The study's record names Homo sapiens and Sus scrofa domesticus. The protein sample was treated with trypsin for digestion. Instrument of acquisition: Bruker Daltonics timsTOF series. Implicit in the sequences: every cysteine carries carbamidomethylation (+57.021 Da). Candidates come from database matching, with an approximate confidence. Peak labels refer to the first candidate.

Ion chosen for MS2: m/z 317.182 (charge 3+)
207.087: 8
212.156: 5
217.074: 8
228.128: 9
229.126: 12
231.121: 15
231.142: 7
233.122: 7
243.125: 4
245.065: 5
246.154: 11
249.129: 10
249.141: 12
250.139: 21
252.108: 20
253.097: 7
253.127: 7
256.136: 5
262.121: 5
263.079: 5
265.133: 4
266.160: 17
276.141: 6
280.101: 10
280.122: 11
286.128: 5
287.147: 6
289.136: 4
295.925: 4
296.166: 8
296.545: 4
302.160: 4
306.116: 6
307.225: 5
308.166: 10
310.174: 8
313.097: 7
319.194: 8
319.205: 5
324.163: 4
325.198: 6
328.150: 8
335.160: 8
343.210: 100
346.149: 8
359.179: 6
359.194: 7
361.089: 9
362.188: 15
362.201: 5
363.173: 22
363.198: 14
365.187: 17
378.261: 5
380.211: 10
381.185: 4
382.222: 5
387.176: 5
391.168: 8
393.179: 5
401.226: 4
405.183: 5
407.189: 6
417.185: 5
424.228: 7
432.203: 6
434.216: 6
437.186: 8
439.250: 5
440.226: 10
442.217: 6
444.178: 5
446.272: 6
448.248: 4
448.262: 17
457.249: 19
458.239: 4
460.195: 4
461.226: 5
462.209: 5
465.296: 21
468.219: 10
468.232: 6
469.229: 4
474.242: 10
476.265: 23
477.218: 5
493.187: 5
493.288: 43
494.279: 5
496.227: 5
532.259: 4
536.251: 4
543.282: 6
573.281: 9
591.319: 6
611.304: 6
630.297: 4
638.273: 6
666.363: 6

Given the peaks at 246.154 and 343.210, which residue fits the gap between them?
Between the peaks lies a gap of 97.056, matching proline (P), for which the residue mass is 97.053.

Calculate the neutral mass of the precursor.
948.524 Da, from (m/z − 1.00728) × 3.

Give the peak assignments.
* 229.126 = y(4)++
* 246.154 = y(2)
* 249.129 = b(2)-NH3
* 266.160 = b(2)
* 325.198 = y(3)-H2O
* 343.210 = y(3)
* 362.188 = b(3)-H2O
* 363.173 = b(3)-NH3
* 380.211 = b(3)
* 440.226 = y(4)-NH3
* 457.249 = y(4)
* 476.265 = b(4)-NH3
* 493.288 = b(4)

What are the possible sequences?
KHNLNPAR [confident, 98%]